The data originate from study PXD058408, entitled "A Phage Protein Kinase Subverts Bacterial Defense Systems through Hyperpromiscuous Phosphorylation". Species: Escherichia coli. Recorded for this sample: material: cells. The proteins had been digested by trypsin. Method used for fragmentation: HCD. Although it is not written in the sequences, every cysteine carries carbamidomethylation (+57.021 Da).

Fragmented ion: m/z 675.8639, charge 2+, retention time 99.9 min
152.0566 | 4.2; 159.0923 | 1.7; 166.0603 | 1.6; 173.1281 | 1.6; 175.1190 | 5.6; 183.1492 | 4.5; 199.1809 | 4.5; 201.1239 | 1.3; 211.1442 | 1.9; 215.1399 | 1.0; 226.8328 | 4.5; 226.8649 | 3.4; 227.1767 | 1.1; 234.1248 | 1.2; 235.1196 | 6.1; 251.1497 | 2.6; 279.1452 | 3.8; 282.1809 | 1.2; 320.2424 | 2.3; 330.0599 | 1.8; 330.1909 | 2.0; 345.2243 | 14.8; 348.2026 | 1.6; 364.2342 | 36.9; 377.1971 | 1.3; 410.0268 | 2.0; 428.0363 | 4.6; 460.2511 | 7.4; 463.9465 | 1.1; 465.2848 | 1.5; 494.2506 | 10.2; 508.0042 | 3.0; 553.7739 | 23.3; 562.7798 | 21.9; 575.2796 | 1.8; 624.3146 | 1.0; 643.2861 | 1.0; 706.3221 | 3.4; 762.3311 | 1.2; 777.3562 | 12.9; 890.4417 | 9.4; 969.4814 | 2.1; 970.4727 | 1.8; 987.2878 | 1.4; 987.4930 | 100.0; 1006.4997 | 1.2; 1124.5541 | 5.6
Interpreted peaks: 175.1190 -> y1+ | 345.2243 -> y3+ | 460.2511 -> y4+ | 575.2796 -> y5+ | 706.3221 -> y6+ | 777.3562 -> y7+ | 890.4417 -> y8+ | 987.4930 -> y9+ | 494.2506 -> y9++ | 1124.5541 -> y10+ | 562.7798 -> y10++ | 227.1767 -> b2+ | 364.2342 -> b3+ | 1006.4997 -> b9+ | 969.4814 -> y9-H2O+ | 970.4727 -> y9-NH3+ | 553.7739 -> y10-H2O++ | 199.1809 -> a2+ | 183.1492 -> int(PI-CO) | 211.1442 -> int(PI) | 235.1196 -> int(HP) | 251.1497 -> int(IH) | 282.1809 -> int(PIA) | 348.2026 -> int(IHP)
Proposed peptide: LIHPIAMDDGLR (confidence 0.99)
PTMs: none | Elemental formula: C59H99N17O17S | Cleavages seen: 9 of 11 | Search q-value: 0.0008 | Organism: Escherichia coli | Measured neutral mass: 1349.713 Da | Peptide ends: one end was not made by the enzyme